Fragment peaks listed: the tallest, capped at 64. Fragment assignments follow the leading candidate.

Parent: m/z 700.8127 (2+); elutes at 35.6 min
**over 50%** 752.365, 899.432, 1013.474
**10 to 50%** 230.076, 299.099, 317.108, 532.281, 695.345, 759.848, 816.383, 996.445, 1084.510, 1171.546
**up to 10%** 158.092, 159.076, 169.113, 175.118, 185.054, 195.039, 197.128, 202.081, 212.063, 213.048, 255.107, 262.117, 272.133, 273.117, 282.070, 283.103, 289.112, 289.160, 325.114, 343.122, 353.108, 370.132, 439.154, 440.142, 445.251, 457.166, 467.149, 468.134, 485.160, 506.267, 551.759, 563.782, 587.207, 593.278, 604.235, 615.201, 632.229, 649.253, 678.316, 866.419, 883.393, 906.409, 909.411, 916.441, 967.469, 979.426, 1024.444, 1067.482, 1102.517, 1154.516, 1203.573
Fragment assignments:
752.365 y7
1013.474 y9
899.432 y8
532.281 y5
299.099 b3-H2O
1084.510 y10
230.076 b2
695.345 y6
1171.546 y11
317.108 b3
996.445 y9-NH3
445.251 y4
370.132 b4-H2O
175.118 y1
485.160 b5-NH3
212.063 b2-H2O
289.160 y2
1154.516 y11-NH3
202.081 a2
272.133 y2-NH3
255.107 NSA-H2O internal
649.253 b6
632.229 b6-NH3
213.048 b2-NH3
1067.482 y10-NH3
273.117 NSA internal
678.316 y6-NH3
289.112 a3
159.076 SA internal
158.092 y1-NH3
262.117 NF internal
Candidate: DNSANFGYSGVNR
P(correct): 0.99
Modifications: none
Elemental formula: C58H85N19O22
Calculated monoisotopic mass: 1399.6117 Da
Mass error: -0.6 ppm
Bond coverage: 10 of 12
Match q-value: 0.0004

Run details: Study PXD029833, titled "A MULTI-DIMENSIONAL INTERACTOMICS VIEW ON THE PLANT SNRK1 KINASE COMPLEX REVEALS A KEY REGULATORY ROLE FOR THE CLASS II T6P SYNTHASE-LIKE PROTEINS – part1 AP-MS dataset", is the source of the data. The sample is from Arabidopsis thaliana. Digestion of the proteins employed trypsin.